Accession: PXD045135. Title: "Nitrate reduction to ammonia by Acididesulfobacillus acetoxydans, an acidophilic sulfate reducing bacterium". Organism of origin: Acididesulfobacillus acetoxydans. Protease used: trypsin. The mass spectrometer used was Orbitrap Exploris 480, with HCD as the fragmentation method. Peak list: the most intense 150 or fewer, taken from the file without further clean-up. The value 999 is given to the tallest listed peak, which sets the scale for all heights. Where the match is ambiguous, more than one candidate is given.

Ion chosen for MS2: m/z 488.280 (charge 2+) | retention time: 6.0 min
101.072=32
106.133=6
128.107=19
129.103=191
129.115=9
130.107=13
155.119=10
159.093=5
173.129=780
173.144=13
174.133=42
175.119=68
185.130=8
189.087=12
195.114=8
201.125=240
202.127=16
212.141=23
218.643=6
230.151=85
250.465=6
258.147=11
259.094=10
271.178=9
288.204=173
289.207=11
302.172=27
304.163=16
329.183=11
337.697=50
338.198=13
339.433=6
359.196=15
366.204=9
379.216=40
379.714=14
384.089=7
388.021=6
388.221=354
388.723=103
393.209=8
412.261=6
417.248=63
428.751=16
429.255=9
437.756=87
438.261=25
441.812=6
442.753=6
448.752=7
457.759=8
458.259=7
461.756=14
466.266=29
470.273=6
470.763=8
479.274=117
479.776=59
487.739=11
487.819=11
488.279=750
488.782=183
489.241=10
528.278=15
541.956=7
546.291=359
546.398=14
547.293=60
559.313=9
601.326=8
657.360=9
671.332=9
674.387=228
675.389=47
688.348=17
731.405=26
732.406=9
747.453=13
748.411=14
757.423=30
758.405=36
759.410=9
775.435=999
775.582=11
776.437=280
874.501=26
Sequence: TVTKEELR
Certainty: 99%
Mods: none | Formula: C41H74N12O15 | Theoretical neutral mass: 974.5397 Da | Bonds covered: 7 of 7 | Source protein: Conserved domain protein (DEACI_1079, A0A8S0XAX0) | Protein positions: 8-15 | Measured neutral mass: 974.545 Da | Residues whose order the peaks leave open: none
Assignments:
Imm-R: 129.12
a2: 173.13
a2 13C: 174.13
y1: 175.12
b2: 201.13
b2 13C: 202.13
int(TK-H2O): 212.14
int(TK): 230.15
int(KE): 258.15
int(EE): 259.09
y2-NH3: 271.18
y2: 288.20
y2 13C: 289.21
b3: 302.17
y5-NH3++: 329.18
y5++: 337.70
y5++ 13C: 338.20
int(TKE): 359.20
y6-H2O++: 379.22
y6-H2O++ 13C: 379.71
y6++: 388.22
y6++ 13C: 388.72
b4-H2O: 412.26
y3: 417.25
y7-H2O++: 428.75
y7-H2O++ 13C: 429.26
y7++: 437.76
y7++ 13C: 438.26
prec-H2O++: 479.27
prec-H2O++ 13C: 479.78
prec++: 488.28
prec++ 13C: 488.78
y4-H2O: 528.28
y4: 546.29
y4 13C: 547.29
b5: 559.31
y5-NH3: 657.36
b6-NH3: 671.33
y5: 674.39
y5 13C: 675.39
b6: 688.35
y6-H2O: 757.42
y6-NH3: 758.41
y6-NH3 13C: 759.41
y6: 775.44
y6 13C: 776.44
y7: 874.50